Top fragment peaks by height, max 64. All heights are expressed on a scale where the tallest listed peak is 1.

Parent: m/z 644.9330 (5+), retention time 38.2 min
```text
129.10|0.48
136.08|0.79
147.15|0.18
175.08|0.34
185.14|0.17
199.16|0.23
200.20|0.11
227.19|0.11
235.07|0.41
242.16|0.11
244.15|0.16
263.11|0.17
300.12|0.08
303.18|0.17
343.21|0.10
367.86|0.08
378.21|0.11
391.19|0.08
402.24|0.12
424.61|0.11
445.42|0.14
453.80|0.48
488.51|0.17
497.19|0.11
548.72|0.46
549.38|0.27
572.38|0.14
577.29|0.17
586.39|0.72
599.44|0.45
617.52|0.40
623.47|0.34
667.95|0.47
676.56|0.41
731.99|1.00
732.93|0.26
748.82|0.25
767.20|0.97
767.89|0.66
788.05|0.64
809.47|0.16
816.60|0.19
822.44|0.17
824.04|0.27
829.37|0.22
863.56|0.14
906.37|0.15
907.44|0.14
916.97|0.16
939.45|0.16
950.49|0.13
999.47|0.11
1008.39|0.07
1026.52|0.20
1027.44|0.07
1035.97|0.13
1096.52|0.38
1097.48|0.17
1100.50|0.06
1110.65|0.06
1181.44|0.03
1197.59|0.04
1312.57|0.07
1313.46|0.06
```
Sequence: HRIVGIHTEGAYQAIYVDTPGLHMEEKR, 99%
Mods: none | Molecular formula: C142H222N42O42S | Backbone bonds with an ion: 14 of 27 | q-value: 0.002 | Precursor neutral mass: 3219.629 Da | Order not shown by the fragments: H1-I6, H7-G10, Y16-V17, G21-L22, H23-E26
Annotation: y1 = 175.08 | y2 = 303.18 | y6 = 829.37 | y8 = 999.47 | y9 = 1096.52 | y9++ = 548.72 | y10 = 1197.59 | y10++ = 599.44 | y11 = 1312.57 | y13++ = 788.05 | b6 = 676.56 | b10 = 1100.50 | b11++ = 586.39 | b12++ = 667.95 | b13++ = 731.99 | b14++ = 767.20 | b15++ = 824.04 | b9-NH3 = 1026.52 | immonium Y = 136.08 | b9-NH3 13C = 1027.44 | y9 13C = 1097.48 | y11 13C = 1313.46

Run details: The digesting enzyme was trypsin. Fragmentation was carried out by HCD, with Orbitrap Fusion as the instrument. Expect fragment mass errors of up to 0.5 m/z.